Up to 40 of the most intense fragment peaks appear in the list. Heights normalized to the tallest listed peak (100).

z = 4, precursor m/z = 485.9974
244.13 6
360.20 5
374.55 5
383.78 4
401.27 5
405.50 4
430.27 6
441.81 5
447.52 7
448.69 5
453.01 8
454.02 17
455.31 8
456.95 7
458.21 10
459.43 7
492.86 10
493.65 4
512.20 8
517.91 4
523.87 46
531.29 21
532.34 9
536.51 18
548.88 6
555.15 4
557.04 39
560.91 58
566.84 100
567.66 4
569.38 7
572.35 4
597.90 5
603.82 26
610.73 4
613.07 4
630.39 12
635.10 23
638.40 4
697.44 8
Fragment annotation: 360.20 y(3) | 572.35 y(5) | 492.86 y(9)²⁺ | 557.04 y(10)²⁺ | 635.10 y(12)²⁺ | 523.87 y(14)³⁺ | 566.84 y(15)³⁺ | 244.13 b(2) | 536.51 b(4)
Match: DQEYHGVQARGQLVRNA 99%
Modified residues: none
Calculated mass: 1939.9613 Da
Precursor error: -0.4 ppm
Share of listed intensity explained: 47%
Bonds covered: 8 of 16
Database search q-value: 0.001
Observed mass: 1939.960 Da
Order not fixed by the main ion series: D1-Q2, G6-V7, A9-Q12, L13-V14, R15-A17

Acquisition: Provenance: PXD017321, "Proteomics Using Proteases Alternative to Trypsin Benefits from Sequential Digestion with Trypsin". The biological source of the sample is Schizosaccharomyces pombe OY26. Sample details: strain: oy26; material: whole cell lysate; extract: in-gel digest with AspN. Proteins were digested with Asp-N. Data were collected with CID fragmentation on LTQ Orbitrap Elite. Fragment m/z values are accurate only to about 0.5.